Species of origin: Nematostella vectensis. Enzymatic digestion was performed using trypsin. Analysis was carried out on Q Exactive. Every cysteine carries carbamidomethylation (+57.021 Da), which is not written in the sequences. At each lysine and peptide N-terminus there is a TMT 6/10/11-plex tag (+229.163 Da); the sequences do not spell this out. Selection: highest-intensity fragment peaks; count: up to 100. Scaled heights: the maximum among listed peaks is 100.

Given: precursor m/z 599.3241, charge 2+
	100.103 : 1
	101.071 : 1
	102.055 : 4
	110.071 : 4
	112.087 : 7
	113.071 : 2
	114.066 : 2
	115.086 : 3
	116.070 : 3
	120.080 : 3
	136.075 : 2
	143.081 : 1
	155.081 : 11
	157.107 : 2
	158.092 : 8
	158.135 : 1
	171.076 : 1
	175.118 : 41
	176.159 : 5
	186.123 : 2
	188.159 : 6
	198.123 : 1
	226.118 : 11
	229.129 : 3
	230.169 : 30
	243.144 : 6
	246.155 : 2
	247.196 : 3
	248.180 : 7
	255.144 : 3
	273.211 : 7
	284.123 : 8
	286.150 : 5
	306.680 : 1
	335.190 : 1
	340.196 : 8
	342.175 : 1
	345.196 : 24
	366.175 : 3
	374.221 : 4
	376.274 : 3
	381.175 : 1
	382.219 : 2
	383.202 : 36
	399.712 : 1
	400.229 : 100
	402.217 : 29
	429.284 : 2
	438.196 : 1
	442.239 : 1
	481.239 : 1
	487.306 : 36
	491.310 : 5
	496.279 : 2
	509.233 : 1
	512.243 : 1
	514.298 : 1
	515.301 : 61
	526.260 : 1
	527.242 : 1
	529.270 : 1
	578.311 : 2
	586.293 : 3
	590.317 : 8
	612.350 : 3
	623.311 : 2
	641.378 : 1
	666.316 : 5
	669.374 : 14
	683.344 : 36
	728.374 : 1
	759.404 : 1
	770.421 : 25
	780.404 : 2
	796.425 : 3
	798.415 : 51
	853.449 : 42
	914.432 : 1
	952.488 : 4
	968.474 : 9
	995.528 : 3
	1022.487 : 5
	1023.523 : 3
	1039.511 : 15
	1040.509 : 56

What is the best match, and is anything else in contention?
DGLPGEPGAR [0.99]

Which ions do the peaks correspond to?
{"y(1)": 175.118, "y(2)": 246.155, "y(4)": 400.229, "y(5)": 529.270, "y(6)": 586.293, "y(7)": 683.344, "y(7)²⁺": 342.175, "y(8)": 796.425, "y(9)": 853.449, "b(1)": 345.196, "b(2)": 402.217, "b(3)": 515.301, "b(4)": 612.350, "b(5)": 669.374, "b(6)": 798.415, "b(8)": 952.488, "b(9)": 1023.523, "y(1)-H2O": 157.107, "y(1)-NH3": 158.092, "y(2)-NH3": 229.129, "y(3)-NH3": 286.150, "y(4)-H2O": 382.219, "y(4)-NH3": 383.202, "y(5)-NH3": 512.243, "y(7)-NH3": 666.316, "b(6)-H2O": 780.404, "a(2)": 374.221, "a(3)": 487.306, "a(5)": 641.378, "a(6)": 770.421, "a(9)": 995.528, "p-H2O²⁺": 590.317, "int(PG)": 155.081, "int(PGA)": 226.118, "int(PGE)": 284.123, "int(PGEP)": 381.175, "int(PGEPG)": 438.196, "int(PGEPGA)": 509.233, "imm. E": 102.055, "imm. R-NH3": 112.087, "cleaved tag": 230.169}

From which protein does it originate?
Collagen IV NC1 domain-containing protein (V9GW22), residues 833 to 842 (other genes whose proteins hold it: 1).